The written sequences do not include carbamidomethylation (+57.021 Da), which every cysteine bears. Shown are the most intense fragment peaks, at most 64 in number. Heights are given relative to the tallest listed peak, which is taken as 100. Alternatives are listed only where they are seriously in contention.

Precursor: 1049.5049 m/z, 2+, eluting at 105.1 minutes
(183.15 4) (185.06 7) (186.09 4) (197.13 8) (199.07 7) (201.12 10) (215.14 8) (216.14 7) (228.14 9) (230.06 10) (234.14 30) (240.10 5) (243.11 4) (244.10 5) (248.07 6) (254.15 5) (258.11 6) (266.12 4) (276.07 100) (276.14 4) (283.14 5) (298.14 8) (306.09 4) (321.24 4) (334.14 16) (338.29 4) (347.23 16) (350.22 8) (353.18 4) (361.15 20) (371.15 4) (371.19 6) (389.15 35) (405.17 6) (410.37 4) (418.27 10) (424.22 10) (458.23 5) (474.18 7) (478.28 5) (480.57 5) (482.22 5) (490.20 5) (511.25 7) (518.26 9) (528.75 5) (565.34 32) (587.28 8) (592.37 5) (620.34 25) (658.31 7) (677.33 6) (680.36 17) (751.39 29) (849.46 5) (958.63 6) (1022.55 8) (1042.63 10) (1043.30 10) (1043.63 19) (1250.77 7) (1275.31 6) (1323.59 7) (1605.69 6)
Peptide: CDITSEQELSALADFAISK
Conf.: 99%
PTMs: only the fixed ones | Chemical formula: C89H144N22O34S | Calculated mass: 2096.9936 Da | Bond coverage: 10 of 18 | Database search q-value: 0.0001 | Residues whose order the peaks leave open: C1-D2, S5-L9, S10-L12, S18-K19
Peak assignments: y(2) = 234.14, y(3) = 347.23, y(4) = 418.27, y(5) = 565.34, y(6) = 680.36, y(7) = 751.39, y(10) = 1022.55, b(2) = 276.07, b(3) = 389.15, b(4) = 490.20, y(2)-H2O = 216.14, a(2) = 248.07, a(3) = 361.15, internal IT-H2O = 197.13, internal LS = 201.12, internal IT = 215.14, internal EQ-H2O = 240.10, internal EQ = 258.11, internal ADF = 334.14, internal QEL-H2O = 353.18, internal QEL = 371.19, internal QELS = 458.23, internal SEQE = 474.18

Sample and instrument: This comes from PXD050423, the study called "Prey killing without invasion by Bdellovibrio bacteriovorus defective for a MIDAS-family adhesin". Experimental condition: organism: Escherichia coli prey with Bdellovibrio bacteriovorus predator; strain: B. bacteriovorus HD100 Δbd0875 on E. coli S17-1; material: empty bdelloplasts enriched by Percoll gradient; genotype: predator deletion of bd0875 (MIDAS adhesin). The proteins were cleaved with trypsin. Run on Q Exactive, fragmented with HCD.